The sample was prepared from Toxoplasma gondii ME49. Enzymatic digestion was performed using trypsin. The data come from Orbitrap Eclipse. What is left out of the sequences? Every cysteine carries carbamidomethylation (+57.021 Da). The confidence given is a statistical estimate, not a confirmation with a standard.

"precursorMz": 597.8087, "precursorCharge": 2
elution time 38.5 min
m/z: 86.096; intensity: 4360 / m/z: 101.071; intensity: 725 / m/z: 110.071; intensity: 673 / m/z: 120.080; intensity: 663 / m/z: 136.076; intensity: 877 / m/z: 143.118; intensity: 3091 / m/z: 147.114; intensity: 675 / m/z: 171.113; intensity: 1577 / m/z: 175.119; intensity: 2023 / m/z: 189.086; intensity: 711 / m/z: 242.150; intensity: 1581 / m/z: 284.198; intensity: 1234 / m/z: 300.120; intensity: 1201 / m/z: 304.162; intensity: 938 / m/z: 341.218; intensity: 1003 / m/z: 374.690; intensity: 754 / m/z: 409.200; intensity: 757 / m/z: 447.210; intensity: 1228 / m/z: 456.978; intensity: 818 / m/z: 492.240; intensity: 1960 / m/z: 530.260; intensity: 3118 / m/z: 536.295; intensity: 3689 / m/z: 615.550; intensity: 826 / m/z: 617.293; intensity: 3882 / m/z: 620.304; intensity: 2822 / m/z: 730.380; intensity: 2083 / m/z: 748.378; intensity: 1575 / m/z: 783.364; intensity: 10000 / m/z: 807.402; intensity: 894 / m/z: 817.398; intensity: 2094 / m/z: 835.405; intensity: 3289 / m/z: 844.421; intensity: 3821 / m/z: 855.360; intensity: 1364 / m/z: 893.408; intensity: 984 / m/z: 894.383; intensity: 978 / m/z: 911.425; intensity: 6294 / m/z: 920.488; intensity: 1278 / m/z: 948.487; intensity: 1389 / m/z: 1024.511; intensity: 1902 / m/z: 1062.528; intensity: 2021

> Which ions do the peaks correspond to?
175.119: y1 +R, 492.240: y4 +TES, 620.304: y5 +Q, 783.364: y6 +Y, 911.425: y7 +Q, 1024.511: y8 +L, 171.113: b2 +GL, 284.198: b3 +L, 893.408: y7-H2O, 447.210: y7-H2O 2+, 143.118: a2, 242.150: int(LQ), 86.096: immonium L/I, 101.071: immonium Q, 136.076: immonium Y

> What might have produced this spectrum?
GLLQYQTESR 0.99
Apparently also in the isolation window: RHLEPDSINISPEER/3 at m/z 597.97, with 304.162: y2, 530.260: y4, 536.295: b4, 617.293: y5, 730.380: y6, 748.378: b6, 835.405: b7, 844.421: y7, 948.487: b8